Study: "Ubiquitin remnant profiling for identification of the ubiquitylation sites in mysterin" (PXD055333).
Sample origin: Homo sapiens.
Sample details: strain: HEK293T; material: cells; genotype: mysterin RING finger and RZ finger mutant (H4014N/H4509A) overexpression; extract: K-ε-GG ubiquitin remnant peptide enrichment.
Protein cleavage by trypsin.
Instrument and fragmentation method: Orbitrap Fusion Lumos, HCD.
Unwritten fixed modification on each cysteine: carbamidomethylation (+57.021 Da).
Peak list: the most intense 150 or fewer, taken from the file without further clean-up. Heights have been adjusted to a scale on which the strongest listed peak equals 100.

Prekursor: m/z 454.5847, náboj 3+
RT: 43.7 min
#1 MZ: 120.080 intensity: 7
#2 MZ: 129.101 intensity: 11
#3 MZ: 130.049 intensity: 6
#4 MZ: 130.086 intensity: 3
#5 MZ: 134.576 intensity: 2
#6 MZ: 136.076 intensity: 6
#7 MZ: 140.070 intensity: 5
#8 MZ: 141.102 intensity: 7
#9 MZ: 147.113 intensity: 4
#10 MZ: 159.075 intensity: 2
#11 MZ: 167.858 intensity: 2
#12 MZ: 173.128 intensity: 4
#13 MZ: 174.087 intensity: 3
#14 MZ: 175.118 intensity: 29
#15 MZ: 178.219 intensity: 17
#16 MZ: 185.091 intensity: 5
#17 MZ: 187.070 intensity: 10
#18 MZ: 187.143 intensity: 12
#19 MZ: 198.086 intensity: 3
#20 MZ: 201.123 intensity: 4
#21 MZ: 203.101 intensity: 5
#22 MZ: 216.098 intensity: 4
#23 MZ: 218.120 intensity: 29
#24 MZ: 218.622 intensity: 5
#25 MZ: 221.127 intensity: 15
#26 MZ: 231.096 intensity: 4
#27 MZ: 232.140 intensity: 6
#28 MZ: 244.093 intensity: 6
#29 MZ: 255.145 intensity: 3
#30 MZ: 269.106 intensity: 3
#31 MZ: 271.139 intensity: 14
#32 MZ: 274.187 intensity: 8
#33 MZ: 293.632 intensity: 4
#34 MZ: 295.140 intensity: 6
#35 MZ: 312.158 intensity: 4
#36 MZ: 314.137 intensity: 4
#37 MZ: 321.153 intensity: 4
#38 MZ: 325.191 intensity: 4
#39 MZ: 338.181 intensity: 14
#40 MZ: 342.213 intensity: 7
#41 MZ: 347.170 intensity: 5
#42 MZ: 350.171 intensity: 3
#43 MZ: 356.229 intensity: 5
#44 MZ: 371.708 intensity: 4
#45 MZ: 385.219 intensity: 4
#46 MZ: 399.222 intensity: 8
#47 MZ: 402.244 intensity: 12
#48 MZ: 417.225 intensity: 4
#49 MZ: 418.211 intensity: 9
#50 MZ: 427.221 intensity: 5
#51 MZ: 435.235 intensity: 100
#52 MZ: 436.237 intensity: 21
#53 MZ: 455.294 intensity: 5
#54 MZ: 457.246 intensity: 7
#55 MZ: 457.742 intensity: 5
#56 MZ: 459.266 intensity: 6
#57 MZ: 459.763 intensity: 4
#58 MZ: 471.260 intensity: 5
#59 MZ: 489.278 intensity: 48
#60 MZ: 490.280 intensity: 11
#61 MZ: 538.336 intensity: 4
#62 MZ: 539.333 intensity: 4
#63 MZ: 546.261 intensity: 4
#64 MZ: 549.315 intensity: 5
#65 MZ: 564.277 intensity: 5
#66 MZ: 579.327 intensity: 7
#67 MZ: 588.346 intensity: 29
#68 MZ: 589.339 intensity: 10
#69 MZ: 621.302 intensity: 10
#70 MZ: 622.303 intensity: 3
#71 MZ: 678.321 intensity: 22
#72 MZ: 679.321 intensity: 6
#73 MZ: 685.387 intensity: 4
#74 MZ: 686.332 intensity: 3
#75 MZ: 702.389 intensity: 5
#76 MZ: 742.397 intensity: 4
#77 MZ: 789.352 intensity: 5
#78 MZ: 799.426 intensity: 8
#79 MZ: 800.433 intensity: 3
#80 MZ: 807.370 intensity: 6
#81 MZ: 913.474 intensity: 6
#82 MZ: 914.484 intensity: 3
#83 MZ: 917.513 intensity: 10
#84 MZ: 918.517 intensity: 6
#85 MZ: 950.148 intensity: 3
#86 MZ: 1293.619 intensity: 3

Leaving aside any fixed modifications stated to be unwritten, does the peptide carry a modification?
Yes. What should be reported: a diglycine remnant of ubiquitin on K6.

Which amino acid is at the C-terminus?
That is arginine (R).

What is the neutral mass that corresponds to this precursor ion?
Computed: 1360.732 Da. Method: (m/z − 1.00728) × 3.

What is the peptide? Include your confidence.
1) ETTISK(+114.04)VSQVR, very strong, 99%

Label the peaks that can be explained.
y4+: 489.278
y1+: 175.118
y5+: 588.346
y3+: 402.244
y4+ isotope: 490.280
y7+: 917.513
y2+: 274.187
y7+ isotope: 918.517
y7++: 459.266
y4-H2O+: 471.260
a2+: 203.101
b4-H2O+: 427.221
y3-NH3+: 385.219
b2+: 231.096
b3-H2O+: 314.137
y7++ isotope: 459.763

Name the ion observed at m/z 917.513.
mz=917.513; ion=y7+; description=the last 7 residues (SKVSQVR), charge 1+

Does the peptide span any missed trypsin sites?
None present.

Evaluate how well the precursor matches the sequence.
Theoretical m/z = 454.5843, thus error = +0.9 ppm.